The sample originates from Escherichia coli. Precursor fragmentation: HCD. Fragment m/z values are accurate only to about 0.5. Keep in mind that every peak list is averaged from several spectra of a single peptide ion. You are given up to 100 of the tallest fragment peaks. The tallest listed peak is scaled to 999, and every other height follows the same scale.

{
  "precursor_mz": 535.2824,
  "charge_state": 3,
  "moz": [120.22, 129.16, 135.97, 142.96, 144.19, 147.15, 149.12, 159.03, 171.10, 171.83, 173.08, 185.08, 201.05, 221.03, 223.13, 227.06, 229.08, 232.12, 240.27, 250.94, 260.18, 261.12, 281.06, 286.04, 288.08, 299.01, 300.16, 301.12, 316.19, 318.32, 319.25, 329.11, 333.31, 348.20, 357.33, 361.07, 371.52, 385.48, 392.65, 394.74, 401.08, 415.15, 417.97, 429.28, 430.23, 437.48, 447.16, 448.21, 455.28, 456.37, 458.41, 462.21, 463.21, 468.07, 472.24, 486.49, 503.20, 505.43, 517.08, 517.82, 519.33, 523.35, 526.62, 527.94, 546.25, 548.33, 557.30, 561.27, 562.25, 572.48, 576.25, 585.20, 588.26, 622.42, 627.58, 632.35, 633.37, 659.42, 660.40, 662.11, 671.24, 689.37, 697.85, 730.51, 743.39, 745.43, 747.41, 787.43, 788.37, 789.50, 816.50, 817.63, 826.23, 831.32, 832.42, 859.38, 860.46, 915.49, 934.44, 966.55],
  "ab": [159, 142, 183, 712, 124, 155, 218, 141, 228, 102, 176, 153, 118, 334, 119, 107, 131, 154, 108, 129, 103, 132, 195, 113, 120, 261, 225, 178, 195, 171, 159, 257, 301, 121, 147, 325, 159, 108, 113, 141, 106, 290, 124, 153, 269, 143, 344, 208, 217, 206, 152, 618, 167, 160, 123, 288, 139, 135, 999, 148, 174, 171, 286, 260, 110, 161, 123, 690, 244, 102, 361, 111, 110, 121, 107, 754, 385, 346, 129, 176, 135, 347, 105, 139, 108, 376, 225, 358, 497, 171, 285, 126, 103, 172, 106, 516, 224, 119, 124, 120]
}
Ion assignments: 232.12 y2, 333.31 y3, 462.21 y4, 561.27 y5, 632.35 y6, 745.43 y7, 816.50 y8, 915.49 y9, 458.41 y9++, 185.08 b2, 447.16 b4, 576.25 b5, 689.37 b6, 788.37 b7, 394.74 b7++, 859.38 b8, 430.23 b8++, 316.19 y3-NH3, 120.22 imm F, 463.21 y4 isotope, 562.25 y5 isotope, 633.37 y6 isotope, 789.50 b7 isotope, 817.63 y8 isotope, 860.46 b8 isotope
Likeliest peptide: PSFDELVALAVETGR
Conf.: confident, 99%
Modifications: none
Elemental formula: C71H114N18O24
Cleavages seen: 11 of 14
Protein: PTS system mannose-specific EIIAB component (manX, P69797)
Order taken from the database: P1-S2, F3-D4, G14-R15